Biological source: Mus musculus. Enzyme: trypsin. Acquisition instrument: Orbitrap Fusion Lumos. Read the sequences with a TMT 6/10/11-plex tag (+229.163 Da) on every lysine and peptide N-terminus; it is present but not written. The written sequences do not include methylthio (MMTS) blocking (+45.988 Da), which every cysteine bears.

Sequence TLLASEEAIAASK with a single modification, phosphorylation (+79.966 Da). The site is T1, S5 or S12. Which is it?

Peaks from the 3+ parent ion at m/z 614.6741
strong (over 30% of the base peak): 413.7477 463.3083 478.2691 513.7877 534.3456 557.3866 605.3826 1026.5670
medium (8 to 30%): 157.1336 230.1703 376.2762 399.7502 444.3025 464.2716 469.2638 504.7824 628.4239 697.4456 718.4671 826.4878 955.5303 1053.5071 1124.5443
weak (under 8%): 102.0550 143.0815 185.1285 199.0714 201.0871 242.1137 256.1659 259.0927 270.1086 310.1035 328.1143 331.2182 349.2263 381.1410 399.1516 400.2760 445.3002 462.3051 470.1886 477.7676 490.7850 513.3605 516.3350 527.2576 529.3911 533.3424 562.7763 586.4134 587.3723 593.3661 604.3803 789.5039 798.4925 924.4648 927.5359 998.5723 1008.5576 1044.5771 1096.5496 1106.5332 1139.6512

TLLAS[+79.9663]EEAIAASK, with S5 as the site. A fit to b2 at 444.3025, b3 at 557.3866 and b4 at 628.4239 is obtained with S5 and not with T1. The site that agrees with y2 at 463.3083, y3 at 534.3456 and y4 at 605.3826 is S5 and not S12.

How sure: near certain
Marked peaks:
y1 376.28
y2 463.31
y3 534.35
y4 605.38
y5 718.47
y6 789.50
b1 331.22
b2 444.30
b3 557.39
b4 628.42
b6 924.46
b7 1053.51
b8 1124.54
y2-H2O 445.30
y3-H2O 516.34
y4-H2O 587.37
b5-H3PO4 697.45
b6-H3PO4 826.49
b7-H3PO4 955.53
b8-H3PO4 1026.57
b8-H2O 1106.53
b9-H3PO4 1139.65
a3 529.39
a8 1096.55
internal-AA 143.08
internal-LA-CO 157.13
internal-LA 185.13
internal-EA 201.09
internal-AIA 256.17
internal-EE 259.09
imm. E 102.06
tag ion 230.17